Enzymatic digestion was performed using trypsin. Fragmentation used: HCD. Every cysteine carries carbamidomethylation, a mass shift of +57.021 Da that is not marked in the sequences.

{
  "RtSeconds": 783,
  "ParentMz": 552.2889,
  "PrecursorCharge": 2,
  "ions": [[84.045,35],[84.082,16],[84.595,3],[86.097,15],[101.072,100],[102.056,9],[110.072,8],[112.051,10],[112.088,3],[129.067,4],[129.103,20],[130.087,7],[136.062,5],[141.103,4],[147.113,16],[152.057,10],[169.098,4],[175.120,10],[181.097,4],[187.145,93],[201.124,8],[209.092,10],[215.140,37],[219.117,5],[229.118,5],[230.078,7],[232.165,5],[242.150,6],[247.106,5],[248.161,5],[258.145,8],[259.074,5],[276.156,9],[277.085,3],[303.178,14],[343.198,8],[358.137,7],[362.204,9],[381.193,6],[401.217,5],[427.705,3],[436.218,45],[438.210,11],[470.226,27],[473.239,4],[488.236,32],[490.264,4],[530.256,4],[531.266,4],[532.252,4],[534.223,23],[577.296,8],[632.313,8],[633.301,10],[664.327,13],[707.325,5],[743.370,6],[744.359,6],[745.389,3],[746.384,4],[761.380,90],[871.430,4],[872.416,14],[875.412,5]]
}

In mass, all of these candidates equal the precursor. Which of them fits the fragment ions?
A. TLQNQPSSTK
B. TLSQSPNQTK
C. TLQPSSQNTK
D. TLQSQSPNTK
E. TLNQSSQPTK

C - TLQPSSQNTK.

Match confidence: 0.99
Labelled peaks: 147.113 y1+ | 248.161 y2+ | 362.204 y3+ | 490.264 y4+ | 577.296 y5+ | 664.327 y6+ | 761.380 y7+ | 381.193 y7++ | 215.140 b2+ | 343.198 b3+ | 129.103 y1-H2O+ | 130.087 y1-NH3+ | 473.239 y4-NH3+ | 743.370 y7-H2O+ | 744.359 y7-NH3+ | 871.430 y8-H2O+ | 872.416 y8-NH3+ | 436.218 y8-H2O++ | 187.145 a2+ | 242.150 LQ internal | 84.045 imm Q-NH3 | 84.082 imm K-NH3 | 86.097 imm L/I | 101.072 imm Q